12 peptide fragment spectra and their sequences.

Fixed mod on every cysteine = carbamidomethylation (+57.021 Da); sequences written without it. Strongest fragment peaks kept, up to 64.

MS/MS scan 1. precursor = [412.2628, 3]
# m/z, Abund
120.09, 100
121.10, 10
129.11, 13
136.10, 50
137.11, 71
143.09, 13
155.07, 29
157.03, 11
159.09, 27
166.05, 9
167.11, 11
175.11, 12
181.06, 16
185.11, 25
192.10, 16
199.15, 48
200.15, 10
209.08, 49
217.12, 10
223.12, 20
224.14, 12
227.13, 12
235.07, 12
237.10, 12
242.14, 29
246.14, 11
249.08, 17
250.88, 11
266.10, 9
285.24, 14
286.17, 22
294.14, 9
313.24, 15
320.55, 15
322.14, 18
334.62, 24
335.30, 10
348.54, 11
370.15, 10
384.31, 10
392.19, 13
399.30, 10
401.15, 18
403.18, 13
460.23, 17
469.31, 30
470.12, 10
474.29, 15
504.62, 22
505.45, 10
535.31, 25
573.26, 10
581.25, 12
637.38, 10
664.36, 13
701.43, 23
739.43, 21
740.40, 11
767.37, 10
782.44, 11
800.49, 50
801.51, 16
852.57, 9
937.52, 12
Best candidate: LLAHVR(+10.01)PPVSK(+8.01)
Confidence: 0.99
Share of listed intensity explained: 33%; Cleavages seen: 8 of 10; Source protein: ATP-dependent 6-phosphofructokinase, muscle type (PFKM, P08237); Residues: 387-397
Interpreted peaks:
137.11	y1-H2O
800.49	y7
209.08	b2-H2O or b4-H2O^2+
199.15	a2
469.31	y8^2+
155.07	y1
242.14	y2
535.31	y5
701.43	y6
801.51	y7 M+1
227.13	b2
937.52	y8
399.30	b7^2+

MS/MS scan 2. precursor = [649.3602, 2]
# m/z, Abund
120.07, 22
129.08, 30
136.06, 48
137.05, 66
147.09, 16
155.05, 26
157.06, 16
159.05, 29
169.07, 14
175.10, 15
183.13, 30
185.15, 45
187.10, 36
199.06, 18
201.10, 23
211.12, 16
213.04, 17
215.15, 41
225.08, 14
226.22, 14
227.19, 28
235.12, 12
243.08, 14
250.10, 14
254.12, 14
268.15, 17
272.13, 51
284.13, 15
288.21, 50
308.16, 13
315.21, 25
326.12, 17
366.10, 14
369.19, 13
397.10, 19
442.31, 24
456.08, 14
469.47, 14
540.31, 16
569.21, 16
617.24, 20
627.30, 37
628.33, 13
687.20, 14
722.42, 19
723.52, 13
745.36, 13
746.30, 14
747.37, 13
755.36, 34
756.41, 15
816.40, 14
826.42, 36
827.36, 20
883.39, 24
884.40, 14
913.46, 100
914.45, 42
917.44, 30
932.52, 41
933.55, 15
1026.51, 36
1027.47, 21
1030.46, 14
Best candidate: SAILSAQSAANVR(+10.01)
Confidence: 0.99
Share of listed intensity explained: 36%; Cleavages seen: 9 of 12; Source protein: Calcineurin-binding protein cabin-1 (CABIN1, Q9Y6J0); Residues: 2174-2186
Interpreted peaks:
913.46	y9
272.13	b3
185.15	y1
914.45	y9 M+1
627.30	y6
826.42	y8
1026.51	y10
755.36	y7
159.05	b2
883.39	b10-NH3
1027.47	y10 M+1
827.36	y8 M+1
540.31	y5
284.13	y2
756.41	y7 M+1
884.40	b10-NH3 M+1
254.12	b3-H2O
628.33	y6 M+1

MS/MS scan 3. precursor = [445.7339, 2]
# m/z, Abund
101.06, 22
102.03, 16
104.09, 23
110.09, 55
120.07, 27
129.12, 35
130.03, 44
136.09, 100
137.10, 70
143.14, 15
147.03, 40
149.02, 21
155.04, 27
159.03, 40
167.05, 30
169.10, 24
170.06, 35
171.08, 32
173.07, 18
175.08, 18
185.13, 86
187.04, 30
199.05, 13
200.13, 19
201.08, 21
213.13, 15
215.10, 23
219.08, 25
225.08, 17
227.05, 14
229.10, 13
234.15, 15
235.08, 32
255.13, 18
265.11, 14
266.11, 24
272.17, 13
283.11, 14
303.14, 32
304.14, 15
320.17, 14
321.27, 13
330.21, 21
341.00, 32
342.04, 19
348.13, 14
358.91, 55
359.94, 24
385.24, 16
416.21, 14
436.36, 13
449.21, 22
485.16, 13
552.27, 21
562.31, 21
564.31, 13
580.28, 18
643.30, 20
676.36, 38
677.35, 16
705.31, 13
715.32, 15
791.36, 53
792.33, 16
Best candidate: VDNLTYR(+10.01)
Confidence: 0.99
Share of listed intensity explained: 27%; Cleavages seen: 6 of 6
Interpreted peaks:
136.09	imm. Y
185.13	y1
791.36	y6
676.36	y5
187.04	a2
167.05	y1-H2O
215.10	b2
449.21	y3
562.31	y4
677.35	y5 M+1
792.33	y6 M+1
348.13	y2

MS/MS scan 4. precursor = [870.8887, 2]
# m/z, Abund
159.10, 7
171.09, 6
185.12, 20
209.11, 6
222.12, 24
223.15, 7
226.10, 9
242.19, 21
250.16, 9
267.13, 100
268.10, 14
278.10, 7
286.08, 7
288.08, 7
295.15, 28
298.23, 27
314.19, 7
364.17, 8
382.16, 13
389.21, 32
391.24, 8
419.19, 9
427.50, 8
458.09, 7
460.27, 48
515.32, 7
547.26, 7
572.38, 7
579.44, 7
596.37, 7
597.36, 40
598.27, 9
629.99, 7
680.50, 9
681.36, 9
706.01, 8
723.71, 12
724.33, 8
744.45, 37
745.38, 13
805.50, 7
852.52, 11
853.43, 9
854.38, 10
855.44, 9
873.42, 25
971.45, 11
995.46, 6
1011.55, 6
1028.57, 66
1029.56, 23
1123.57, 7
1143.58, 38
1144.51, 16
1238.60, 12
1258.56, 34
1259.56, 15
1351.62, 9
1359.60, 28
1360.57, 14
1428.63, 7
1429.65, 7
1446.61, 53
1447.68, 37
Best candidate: MYSTDDGVQFHAFGR(+10.01)
Confidence: 0.99
Share of listed intensity explained: 71%; Cleavages seen: 13 of 14; Source protein: 116 kDa U5 small nuclear ribonucleoprotein component (EFTUD2, Q15029); Residues: 481-495
Interpreted peaks:
267.13	a2
1028.57	y9
1446.61	y13
460.27	y4
597.36	y5
1143.58	y10
1447.68	y13 M+1
744.45	y6
1258.56	y11
389.21	y3
295.15	b2
1359.60	y12
1029.56	y9 M+1
242.19	y2
185.12	y1
1144.51	b10
1259.56	y11 M+1
1360.57	y12 M+1
745.38	y6 M+1
382.16	b3
723.71	y13^2+
971.45	y8
680.50	y12^2+
598.27	b5
364.17	b3-H2O
629.99	y11^2+
572.38	y10^2+
1428.63	y13-H2O
805.50	y14^2+
278.10	b2-NH3
579.44	y5-H2O
1011.55	y9-NH3

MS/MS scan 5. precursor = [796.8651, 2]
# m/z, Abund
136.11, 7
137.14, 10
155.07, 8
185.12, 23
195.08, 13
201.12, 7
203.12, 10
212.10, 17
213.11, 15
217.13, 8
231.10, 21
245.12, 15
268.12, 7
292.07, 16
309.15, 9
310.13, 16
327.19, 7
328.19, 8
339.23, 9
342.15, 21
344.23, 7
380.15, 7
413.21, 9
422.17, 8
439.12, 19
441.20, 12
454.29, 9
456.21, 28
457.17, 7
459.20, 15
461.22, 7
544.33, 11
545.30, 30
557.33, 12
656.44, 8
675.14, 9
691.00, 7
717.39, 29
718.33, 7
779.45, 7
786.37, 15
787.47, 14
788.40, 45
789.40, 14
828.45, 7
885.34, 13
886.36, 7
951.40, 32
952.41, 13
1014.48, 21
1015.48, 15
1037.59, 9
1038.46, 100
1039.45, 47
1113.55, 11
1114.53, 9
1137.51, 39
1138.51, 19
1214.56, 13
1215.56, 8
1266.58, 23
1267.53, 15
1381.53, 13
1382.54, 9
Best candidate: NPDEVSYAGDNFVR(+10.01)
Confidence: 0.99
Share of listed intensity explained: 59%; Cleavages seen: 9 of 13; Source protein: Pre-mRNA-splicing factor SLU7 (SLU7, O95391); Residues: 303-316
Interpreted peaks:
1038.46	y9
1039.45	y9 M+1
788.40	y7
1137.51	y10
951.40	y8
545.30	y4
717.39	y6
456.21	b4
185.12	y1
1266.58	y11
439.12	b4-NH3
1138.51	y10 M+1
212.10	b2
310.13	b3-NH3
1267.53	y11 M+1
789.40	y7 M+1
1381.53	y12
952.41	y8 M+1
195.08	b2-NH3
309.15	b3-H2O
1382.54	y12 M+1
413.21	y3-H2O
136.11	imm. Y
327.19	b3
718.33	y6 M+1
457.17	b4 M+1

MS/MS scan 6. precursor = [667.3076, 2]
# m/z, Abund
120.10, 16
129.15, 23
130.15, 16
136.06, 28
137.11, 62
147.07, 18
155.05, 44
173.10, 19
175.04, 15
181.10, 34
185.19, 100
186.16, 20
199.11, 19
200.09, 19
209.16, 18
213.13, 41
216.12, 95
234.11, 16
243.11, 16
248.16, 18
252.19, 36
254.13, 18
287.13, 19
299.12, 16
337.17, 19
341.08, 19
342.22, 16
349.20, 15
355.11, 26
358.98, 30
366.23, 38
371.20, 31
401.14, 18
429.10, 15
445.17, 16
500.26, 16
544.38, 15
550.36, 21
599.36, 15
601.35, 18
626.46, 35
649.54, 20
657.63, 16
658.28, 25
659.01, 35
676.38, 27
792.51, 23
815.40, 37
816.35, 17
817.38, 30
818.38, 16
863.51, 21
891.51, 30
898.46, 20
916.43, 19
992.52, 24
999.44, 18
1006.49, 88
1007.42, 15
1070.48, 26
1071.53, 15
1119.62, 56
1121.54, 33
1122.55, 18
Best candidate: QAATM(+15.99)SEVEWR(+10.01)
Confidence: 0.98
Share of listed intensity explained: 17%; Cleavages seen: 5 of 10; Source protein: Signal recognition particle subunit SRP68 (SRP68, Q9UHB9); Residues: 289-299
Interpreted peaks:
185.19	y1
815.40	y6
371.20	y2
355.11	b4-NH3
658.28	precursor-H2O^2+
254.13	b3-NH3
243.11	a3
500.26	y3
599.36	y4

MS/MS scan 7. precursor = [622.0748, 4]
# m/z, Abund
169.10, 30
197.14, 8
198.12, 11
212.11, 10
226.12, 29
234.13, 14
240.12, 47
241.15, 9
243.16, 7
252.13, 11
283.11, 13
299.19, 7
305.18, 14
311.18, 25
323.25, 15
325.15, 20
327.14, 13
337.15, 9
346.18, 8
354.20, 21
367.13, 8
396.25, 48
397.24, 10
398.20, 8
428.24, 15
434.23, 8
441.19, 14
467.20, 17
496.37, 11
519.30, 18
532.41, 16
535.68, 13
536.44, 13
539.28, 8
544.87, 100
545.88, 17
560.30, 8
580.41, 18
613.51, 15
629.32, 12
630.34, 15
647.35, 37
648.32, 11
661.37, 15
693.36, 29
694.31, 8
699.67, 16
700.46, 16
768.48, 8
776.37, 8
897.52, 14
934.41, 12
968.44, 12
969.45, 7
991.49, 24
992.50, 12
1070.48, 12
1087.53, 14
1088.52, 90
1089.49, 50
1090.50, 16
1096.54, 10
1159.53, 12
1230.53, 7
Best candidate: DK(+8.01)APVQPQQSPAAAPGGTDEK(+8.01)PSGK(+8.01)
Confidence: 0.99
Share of listed intensity explained: 47%; Cleavages seen: 16 of 24; Source protein: 26S proteasome non-ATPase regulatory subunit 2 (PSMD2, Q13200); Residues: 7-31
Interpreted peaks:
1088.52	y11
1089.49	y11 M+1
396.25	y4
647.35	b6
991.49	y10
519.30	b5
580.41	y12^2+
699.67	b14^2+ or y15^2+
532.41	y5
630.34	b6-NH3
661.37	y6
323.25	b3
305.18	b3-H2O
1087.53	b10
234.13	b2-H2O
968.44	b20-H2O^2+
1159.53	y12
629.32	b6-H2O
1070.48	b10-NH3 or y11-H2O
934.41	y9
992.50	y10 M+1
252.13	b2
648.32	b6 M+1
212.11	y2
397.24	y4 M+1
776.37	y7
299.19	y3
1230.53	y13

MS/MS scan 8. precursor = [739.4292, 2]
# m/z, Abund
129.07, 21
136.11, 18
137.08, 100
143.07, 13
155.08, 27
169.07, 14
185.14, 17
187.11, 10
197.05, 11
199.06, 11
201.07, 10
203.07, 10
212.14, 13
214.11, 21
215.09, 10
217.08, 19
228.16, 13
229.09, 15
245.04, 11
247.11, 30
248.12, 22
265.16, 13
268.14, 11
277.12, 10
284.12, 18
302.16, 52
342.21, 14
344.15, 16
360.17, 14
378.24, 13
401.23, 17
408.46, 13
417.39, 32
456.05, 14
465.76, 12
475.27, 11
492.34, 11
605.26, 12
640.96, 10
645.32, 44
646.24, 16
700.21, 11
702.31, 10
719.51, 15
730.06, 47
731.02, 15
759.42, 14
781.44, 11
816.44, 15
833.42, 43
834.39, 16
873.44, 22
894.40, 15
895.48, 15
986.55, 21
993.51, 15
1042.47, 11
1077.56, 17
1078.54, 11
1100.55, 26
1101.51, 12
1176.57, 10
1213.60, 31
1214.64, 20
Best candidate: K(+8.01)QININNPFVFK(+8.01)
Confidence: 0.99
Share of listed intensity explained: 62%; Cleavages seen: 9 of 11; Source protein: Cleavage and polyadenylation specificity factor subunit 3 (CPSF3, Q9UKF6); Residues: 295-306
Interpreted peaks:
137.08	y1-H2O
302.16	y2
730.06	precursor-H2O^2+
645.32	y5
833.42	b7
417.39	b7^2+
1213.60	y10
247.11	b2-H2O
155.08	y1
1100.55	y9
873.44	y7
986.55	y8
1214.64	y10 M+1
284.12	y2-H2O
1077.56	b9
401.23	y3
646.24	y5 M+1
834.39	b7 M+1
816.44	b7-NH3
719.51	b6
759.42	y6
360.17	b3-H2O
265.16	b2
378.24	b3
605.26	b5
1101.51	y9 M+1
1078.54	b9 M+1
475.27	b4-NH3
492.34	b4
702.31	b6-NH3
1176.57	b10

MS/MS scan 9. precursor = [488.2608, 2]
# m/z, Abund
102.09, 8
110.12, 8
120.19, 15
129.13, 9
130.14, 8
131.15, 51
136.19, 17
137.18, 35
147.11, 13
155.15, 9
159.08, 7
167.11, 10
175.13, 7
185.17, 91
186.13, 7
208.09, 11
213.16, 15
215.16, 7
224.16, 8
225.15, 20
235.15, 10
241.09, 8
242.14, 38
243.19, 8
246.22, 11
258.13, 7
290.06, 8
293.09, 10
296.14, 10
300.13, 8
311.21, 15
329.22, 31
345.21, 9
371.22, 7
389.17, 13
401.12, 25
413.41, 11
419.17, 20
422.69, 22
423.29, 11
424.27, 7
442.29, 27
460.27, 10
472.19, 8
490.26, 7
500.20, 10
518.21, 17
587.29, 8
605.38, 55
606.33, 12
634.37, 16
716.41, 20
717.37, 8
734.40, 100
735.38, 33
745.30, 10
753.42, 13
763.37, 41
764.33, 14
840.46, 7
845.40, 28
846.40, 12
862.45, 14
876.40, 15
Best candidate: LQEYLSGR(+10.01)
Confidence: 0.99
Share of listed intensity explained: 48%; Cleavages seen: 6 of 7; Source protein: Rho GTPase-activating protein 4 (ARHGAP4, P98171); Residues: 444-451
Interpreted peaks:
734.40	y6
185.17	y1
605.38	y5
242.14	y2 or b2
735.38	y6 M+1
329.22	y3
845.40	y7-NH3
442.29	y4
716.41	b6-H2O or y6-H2O
225.15	b2-NH3 or y2-NH3
136.19	imm. Y
311.21	y3-H2O
862.45	y7
846.40	y7-NH3 M+1
606.33	y5 M+1
167.11	y1-H2O
224.16	b2-H2O or y2-H2O
587.29	y5-H2O
371.22	b3

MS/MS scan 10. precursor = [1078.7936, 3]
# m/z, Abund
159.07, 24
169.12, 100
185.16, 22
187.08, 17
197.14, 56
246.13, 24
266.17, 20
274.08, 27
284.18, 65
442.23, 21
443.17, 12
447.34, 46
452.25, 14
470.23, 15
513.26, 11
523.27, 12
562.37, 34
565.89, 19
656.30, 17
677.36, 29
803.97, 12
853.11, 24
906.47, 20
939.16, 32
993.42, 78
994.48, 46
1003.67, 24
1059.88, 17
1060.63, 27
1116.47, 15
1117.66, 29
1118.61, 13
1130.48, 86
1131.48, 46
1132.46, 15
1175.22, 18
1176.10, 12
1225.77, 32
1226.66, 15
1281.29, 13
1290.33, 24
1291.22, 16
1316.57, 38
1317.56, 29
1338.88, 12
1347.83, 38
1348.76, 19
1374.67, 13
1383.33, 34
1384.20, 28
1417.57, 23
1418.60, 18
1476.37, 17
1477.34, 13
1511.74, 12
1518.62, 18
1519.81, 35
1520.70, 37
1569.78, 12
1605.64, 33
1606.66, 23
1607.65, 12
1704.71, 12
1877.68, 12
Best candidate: PVSWADETDDLEGDVSTTWHSNDDDVYR(+10.01)
Confidence: 0.99
Share of listed intensity explained: 79%; Cleavages seen: 23 of 27; Source protein: Eukaryotic translation initiation factor 4B (EIF4B, P23588); Residues: 37-64
Interpreted peaks:
169.12	a2
1130.48	y9
993.42	y8
284.18	b3
197.14	b2
447.34	y3
1131.48	y9 M+1
994.48	y8 M+1
1316.57	y10
1347.83	y23^2+
1519.81	y26^2+
1383.33	y24^2+
562.37	y4
1605.64	y13
1225.77	y21^2+
939.16	y16^2+
677.36	y5
1317.56	y10 M+1
1117.66	y19^2+
1290.33	y22^2+
159.07	imm. W
1003.67	y17^2+
853.11	y14^2+
1606.66	y13 M+1
1417.57	y11
185.16	y1
442.23	a4
266.17	b3-H2O
906.47	y7
565.89	y9^2+
1175.22	y20^2+
1518.62	y12
1418.60	y11 M+1
1476.37	y25^2+
1059.88	y18^2+
656.30	b6
470.23	b4
1116.47	b10
452.25	b4-H2O
1281.29	y22-H2O^2+
1704.71	y14
523.27	b5-H2O
513.26	a5

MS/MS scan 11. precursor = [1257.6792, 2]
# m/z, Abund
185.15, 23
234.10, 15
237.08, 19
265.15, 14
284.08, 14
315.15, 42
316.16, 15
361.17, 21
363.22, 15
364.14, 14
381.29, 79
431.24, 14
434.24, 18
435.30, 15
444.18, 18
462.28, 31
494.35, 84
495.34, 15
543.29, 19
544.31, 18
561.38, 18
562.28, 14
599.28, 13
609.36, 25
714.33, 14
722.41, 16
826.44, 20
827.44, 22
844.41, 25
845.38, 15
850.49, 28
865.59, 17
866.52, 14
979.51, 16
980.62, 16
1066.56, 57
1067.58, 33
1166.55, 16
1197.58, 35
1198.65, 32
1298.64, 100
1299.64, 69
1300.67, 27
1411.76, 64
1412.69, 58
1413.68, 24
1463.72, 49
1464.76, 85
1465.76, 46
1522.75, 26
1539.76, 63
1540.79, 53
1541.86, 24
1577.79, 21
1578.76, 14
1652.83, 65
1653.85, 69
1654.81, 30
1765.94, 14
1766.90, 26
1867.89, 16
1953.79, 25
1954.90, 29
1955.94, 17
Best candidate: SLNFVSTLLQITMSEQLDLPVR(+10.01)
Confidence: 0.99
Share of listed intensity explained: 63%; Cleavages seen: 18 of 21; Source protein: Importin-7 (IPO7, O95373); Residues: 32-53
Interpreted peaks:
1298.64	y11
494.35	y4
381.29	y3
1299.64	y11 M+1
1653.85	y14 M+1
1652.83	y14
1411.76	y12
1539.76	y13
1412.69	y12 M+1
1066.56	y9
1540.79	y13 M+1
315.15	b3
1197.58	y10
1067.58	y9 M+1
1198.65	y10 M+1
462.28	b4
850.49	y7
1522.75	y13-NH3
609.36	y5
844.41	b8-H2O
185.15	y1
827.44	y14^2+
543.29	b5-H2O
434.24	a4
561.38	b5
444.18	b4-H2O
722.41	y6
979.51	y8
495.34	y4 M+1
363.22	y3-H2O
284.08	y2
1765.94	y15

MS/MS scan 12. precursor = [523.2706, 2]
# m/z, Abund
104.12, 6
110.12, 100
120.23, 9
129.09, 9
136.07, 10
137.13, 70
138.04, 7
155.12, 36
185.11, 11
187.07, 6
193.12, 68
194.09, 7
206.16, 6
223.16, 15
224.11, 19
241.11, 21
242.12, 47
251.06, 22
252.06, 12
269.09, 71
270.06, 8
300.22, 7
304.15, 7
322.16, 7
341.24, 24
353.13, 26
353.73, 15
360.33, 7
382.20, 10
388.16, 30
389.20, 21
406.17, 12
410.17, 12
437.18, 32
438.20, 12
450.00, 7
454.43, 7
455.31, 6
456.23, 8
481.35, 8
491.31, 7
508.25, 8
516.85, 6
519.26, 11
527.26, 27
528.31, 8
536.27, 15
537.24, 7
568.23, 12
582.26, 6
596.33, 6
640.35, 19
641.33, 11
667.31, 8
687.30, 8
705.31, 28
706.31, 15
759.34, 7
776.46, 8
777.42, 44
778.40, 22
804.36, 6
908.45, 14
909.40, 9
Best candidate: HMHIADVSK(+8.01)
Confidence: 0.99
Share of listed intensity explained: 55%; Cleavages seen: 8 of 8; Source protein: Syntaxin-binding protein 2 (STXBP2, Q15833); Residues: 293-301
Interpreted peaks:
269.09	b2
137.13	y1-H2O
242.12	y2
777.42	y7
155.12	y1
388.16	b3-H2O
705.31	b6
527.26	y5
353.13	b6^2+
341.24	y3
778.40	y7 M+1
251.06	b2-H2O
241.11	a2
640.35	y6
224.11	y2-H2O
706.31	b6 M+1
908.45	y8
406.17	b3
519.26	b4
909.40	y8 M+1
528.31	y5 M+1
456.23	y4
687.30	b6-H2O
491.31	a4
759.34	y7-H2O
104.12	imm. M
804.36	b7

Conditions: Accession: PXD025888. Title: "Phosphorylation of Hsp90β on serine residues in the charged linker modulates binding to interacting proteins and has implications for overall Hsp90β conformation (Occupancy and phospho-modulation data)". Source species: Homo sapiens. Source instrument: Orbitrap Fusion. Fragment tolerance: 0.5 m/z.